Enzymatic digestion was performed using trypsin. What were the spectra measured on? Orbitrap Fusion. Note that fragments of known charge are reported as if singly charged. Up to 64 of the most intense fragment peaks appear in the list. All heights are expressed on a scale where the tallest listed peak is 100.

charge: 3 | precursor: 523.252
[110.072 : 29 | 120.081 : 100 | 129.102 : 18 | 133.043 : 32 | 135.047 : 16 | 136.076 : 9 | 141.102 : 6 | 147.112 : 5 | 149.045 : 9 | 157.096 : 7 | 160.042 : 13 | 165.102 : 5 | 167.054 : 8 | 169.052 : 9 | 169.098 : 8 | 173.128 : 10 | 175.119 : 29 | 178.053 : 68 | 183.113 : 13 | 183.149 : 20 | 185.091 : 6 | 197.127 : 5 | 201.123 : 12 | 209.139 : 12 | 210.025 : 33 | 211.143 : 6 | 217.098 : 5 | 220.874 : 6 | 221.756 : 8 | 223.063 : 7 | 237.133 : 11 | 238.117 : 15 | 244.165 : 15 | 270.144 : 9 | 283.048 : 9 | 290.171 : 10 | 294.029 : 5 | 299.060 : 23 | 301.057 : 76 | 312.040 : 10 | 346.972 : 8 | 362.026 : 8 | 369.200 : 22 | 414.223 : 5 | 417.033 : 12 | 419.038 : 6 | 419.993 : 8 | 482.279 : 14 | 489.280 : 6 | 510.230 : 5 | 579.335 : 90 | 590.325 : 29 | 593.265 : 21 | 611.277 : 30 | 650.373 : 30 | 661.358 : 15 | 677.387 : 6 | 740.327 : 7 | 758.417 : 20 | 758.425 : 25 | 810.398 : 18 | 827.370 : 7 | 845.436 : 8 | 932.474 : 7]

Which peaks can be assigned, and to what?
175.119 is y1 +R, 369.200 is y3 +GH, 482.279 is y4 +I, 579.335 is y5 +P, 290.171 is y5^2, 650.373 is y6 +A, 810.398 is y7 +C(cam), 237.133 is b2 +HV, 510.230 is b5 +DGT, 611.277 is b6 +T, 593.265 is b6-H2O, 740.327 is b7-H2O, 209.139 is a2, 110.072 is imm. H, 120.081 is imm. F, 133.043 is imm. C(cam)

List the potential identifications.
#1 HVDGTTFC(cam)APIGHR - 99%

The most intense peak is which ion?
m/z: 120.081 | Ion: imm. F | Description: the immonium ion of phenylalanine

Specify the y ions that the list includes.
y1, y3, y4, y5, y6 and y7.

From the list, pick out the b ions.
b2, b5 and b6.